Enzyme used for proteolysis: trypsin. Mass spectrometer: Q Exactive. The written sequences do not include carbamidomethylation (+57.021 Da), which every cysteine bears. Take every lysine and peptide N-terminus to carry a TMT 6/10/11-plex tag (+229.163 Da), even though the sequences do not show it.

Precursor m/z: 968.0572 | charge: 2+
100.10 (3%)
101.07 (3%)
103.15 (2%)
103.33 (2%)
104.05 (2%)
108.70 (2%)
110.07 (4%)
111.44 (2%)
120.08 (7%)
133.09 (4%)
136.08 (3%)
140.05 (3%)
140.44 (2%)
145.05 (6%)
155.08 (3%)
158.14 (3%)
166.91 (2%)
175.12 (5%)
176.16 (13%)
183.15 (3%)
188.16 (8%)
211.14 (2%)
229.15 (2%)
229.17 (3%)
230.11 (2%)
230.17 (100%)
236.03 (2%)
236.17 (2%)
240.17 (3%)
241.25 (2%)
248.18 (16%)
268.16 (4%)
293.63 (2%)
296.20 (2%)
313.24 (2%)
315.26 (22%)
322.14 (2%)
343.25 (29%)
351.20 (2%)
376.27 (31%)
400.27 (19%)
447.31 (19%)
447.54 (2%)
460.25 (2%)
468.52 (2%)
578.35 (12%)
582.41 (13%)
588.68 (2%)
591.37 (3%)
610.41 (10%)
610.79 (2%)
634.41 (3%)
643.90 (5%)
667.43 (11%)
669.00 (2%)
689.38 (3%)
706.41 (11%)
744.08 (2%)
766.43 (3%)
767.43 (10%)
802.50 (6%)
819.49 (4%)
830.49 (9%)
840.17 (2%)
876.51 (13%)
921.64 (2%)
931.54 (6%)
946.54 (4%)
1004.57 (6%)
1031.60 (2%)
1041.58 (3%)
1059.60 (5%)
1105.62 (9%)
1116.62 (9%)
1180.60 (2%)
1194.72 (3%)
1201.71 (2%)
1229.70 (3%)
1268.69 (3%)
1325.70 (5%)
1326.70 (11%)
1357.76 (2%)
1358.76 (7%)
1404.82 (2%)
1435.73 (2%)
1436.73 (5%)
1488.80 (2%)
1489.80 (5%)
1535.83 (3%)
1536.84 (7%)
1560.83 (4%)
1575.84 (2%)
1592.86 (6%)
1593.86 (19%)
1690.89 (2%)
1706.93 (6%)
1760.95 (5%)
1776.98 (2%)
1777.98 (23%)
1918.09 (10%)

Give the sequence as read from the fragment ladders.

Charge 2+ and m/z 968.0572 put the neutral mass of the precursor at 1934.100 Da.

Reading from the C-terminal end, the y series starts at water plus a proton (19.018):
y1 376.27: +357.25 = K(+229.16)
y2 447.31: +71.04 = A
y3 578.35: +131.04 = M
y4 706.41: +128.06 = Q
y5 819.49: +113.08 = L/I
y6 876.51: +57.02 = G
y7 1004.57: +128.06 = Q
y8 1105.62: +101.05 = T
y9 1268.69: +163.07 = Y
y10 1325.70: +57.01 = G
y12 1535.83: +210.13 = a gap that may be L/I + P (this step gives no order)
y13 1592.86: +57.03 = G
The gap from the last y ion to the whole peptide (MH+) is 342.25, which corresponds to L/I with the terminal +229.16

The b-ion series, read from the N-terminus, with a start of 1.007 (one proton):
b1 343.25: +342.24 = L/I with the terminal +229.16
b2 400.27: +57.02 = G
b4 610.41: +210.14 = a gap that may be L/I + P (this step gives no order)
b5 667.43: +57.02 = G
b6 830.49: +163.06 = Y
b7 931.54: +101.05 = T
b8 1059.60: +128.06 = Q
b9 1116.62: +57.02 = G
b10 1229.70: +113.08 = L/I
b11 1357.76: +128.06 = Q
b12 1488.80: +131.04 = M
The whole peptide (MH+ - H2O) lies 428.30 above the last b ion, matching a gap that may be A + K(+229.16) (this step gives no order)

That gives LG<210.14>GYTQGLQMAK; these steps do not settle the rest. L stands for leucine or isoleucine, which have the same mass.

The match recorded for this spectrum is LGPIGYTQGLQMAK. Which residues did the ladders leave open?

Gap 210.14 -> PI (210.137)
Total: 1934.106 Da calculated, 1934.100 Da from the precursor.

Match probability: 0.99
Marked peaks: 230.17: tag ion | 376.27: y1 | 343.25: b1 | 315.26: a1 | 447.31: y2 | 400.27: b2 | 582.41: a4 | 876.51: y6 | 578.35: y3 | 667.43: b5 | 706.41: y4 | 610.41: b4 | 1116.62: b9 | 830.49: b6 | 1105.62: y8 | 802.50: a6 | 1004.57: y7 | 931.54: b7 | 1592.86: y13 | 1325.70: y10 | 1059.60: b8 | 819.49: y5 | 268.16: int(GPI) | 136.08: imm Y | 1535.83: y12 | 1229.70: b10 | 689.38: y4-NH3 | 1268.69: y9 | 1041.58: b8-H2O | 101.07: imm Q | 1031.60: a8 | 1575.84: y13-NH3 | 1488.80: b12 | 1201.71: a10 | 104.05: imm M | 1357.76: b11 | 322.14: int(GYT)